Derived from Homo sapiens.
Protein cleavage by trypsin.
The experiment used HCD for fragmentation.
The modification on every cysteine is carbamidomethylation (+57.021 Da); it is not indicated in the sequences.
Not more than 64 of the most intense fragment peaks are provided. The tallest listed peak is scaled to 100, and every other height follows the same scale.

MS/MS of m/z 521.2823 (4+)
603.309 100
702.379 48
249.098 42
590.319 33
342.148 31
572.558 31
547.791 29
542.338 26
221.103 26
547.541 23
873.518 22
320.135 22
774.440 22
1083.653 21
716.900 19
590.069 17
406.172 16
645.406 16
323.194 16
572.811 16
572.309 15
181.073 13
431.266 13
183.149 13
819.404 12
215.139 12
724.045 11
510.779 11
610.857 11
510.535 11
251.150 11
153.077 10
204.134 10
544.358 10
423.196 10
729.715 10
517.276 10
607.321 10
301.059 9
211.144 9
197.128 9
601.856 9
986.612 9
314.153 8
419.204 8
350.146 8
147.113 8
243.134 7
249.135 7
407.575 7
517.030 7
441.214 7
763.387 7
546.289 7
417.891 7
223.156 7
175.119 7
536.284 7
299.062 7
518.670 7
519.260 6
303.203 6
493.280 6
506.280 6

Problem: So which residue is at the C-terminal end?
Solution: Lysine, written K.

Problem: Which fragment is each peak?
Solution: y1 +K (147.113), y4 +LRQ (544.358), y5 +T (645.406), y6 +E (774.440), y7 +V (873.518), y8 +I (986.612), y9 +P (1083.653), y9^2 (542.338), y10^2 +H (610.857), y10^3 (407.575), y12^2 +PD (716.900), b1 +(+43.01)-H (181.073), b3 +LE (423.196), b4 +I (536.284), y10-H2O^2 (601.856), a1 (153.077), prec-NH3^4 (517.030), int. PDH (350.146), prec-NH3^4+i (517.276)

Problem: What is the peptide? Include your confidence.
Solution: (+43.01)-HLEINPDHPIVETLRQK
Confidence in the match: secure, 99%

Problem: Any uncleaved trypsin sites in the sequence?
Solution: The missed-cleavage count is 1, with no cut after R15.

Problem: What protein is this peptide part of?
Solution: Heat shock protein HSP 90-beta (HSP90AB1, P08238), residues 625 to 641.

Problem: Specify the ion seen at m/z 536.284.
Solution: That peak, m/z 536.284, is b4: the first 4 residues (HLEI), charge 1+.